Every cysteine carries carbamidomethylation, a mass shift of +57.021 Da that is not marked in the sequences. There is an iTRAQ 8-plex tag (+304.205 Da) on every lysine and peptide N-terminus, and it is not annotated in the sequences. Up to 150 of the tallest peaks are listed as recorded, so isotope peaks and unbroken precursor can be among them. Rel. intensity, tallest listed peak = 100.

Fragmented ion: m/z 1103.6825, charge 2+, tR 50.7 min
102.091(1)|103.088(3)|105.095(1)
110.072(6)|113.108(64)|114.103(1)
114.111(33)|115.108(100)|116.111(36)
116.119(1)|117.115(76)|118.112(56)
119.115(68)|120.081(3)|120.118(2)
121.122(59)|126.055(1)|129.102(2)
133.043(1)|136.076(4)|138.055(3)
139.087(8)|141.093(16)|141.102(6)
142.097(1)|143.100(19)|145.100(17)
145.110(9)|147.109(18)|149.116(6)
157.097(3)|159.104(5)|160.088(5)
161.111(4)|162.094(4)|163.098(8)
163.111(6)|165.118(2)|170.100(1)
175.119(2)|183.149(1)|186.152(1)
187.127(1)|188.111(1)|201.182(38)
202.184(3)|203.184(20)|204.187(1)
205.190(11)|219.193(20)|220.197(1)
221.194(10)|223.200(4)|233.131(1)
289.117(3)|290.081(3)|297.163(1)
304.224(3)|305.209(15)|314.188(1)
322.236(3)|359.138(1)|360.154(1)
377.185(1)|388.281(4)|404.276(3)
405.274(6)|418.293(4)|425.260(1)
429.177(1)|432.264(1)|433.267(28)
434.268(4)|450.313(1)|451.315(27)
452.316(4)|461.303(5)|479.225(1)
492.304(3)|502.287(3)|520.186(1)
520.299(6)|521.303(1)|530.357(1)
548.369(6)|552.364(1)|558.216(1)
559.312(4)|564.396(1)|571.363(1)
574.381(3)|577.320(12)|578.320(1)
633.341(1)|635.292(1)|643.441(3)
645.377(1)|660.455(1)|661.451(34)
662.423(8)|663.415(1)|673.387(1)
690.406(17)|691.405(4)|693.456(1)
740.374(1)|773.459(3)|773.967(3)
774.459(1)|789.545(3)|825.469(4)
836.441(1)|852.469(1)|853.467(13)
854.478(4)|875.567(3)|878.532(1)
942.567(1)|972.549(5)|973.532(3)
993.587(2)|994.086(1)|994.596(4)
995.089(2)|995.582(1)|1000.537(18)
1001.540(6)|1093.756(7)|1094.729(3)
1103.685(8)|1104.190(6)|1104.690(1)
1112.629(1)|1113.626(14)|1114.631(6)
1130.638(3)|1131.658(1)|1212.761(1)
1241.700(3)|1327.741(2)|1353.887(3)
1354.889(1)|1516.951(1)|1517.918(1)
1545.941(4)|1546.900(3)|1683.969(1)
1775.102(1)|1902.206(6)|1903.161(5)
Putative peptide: QSGLYFIKPLK
Confidence: near certain, 99%
Mods: only the fixed ones
Formula: C84[13C]21H172N23[15N]3O24
Calculated monoisotopic mass: 2205.3653 Da
Precursor mass error: -6.7 ppm
Explained intensity: 66%
Protein's organism: Homo sapiens
Neutral mass: 2205.350 Da
Ion assignments: reporter ion = 113.108; reporter ion = 114.103; reporter ion = 114.111; reporter ion = 115.108; reporter ion = 116.111; reporter ion = 116.119; reporter ion = 117.115; reporter ion = 118.112; reporter ion = 119.115; reporter ion = 120.118; reporter ion = 121.122; imm(Y) = 136.076; whole tag = 305.209; a1 = 405.274; b1 = 433.267; b1 13C = 434.268; y1 = 451.315; y1 13C = 452.316; a2 = 492.304; b2-H2O = 502.287; b2 = 520.299; b2 13C = 521.303; b3-H2O = 559.312; y2 = 564.396; b3 = 577.320; b3 13C = 578.320; y3-H2O = 643.441; y3 = 661.451; b4-NH3 = 673.387; b4 = 690.406; b4 13C = 691.405; internal FIK = 693.456; b8++ = 773.459; b8++ 13C = 773.967; a5 = 825.469; b5-NH3 = 836.441; b5 = 853.467; b10++ = 878.532; b6 = 1000.537; b6 13C = 1001.540; y4 = 1093.756; parent++ = 1103.685; parent++ 13C = 1104.190; parent++ 13C2 = 1104.690; b7 = 1113.626; b7 13C = 1114.631; y6 = 1353.887; y6 13C = 1354.889; y7 = 1516.951; a8 = 1517.918; b8 = 1545.941

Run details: The origin of the sample is Homo sapiens. Conditions of this sample: material: uterosacral ligament connective tissue. The proteins had been digested by trypsin. The instrument was Q Exactive.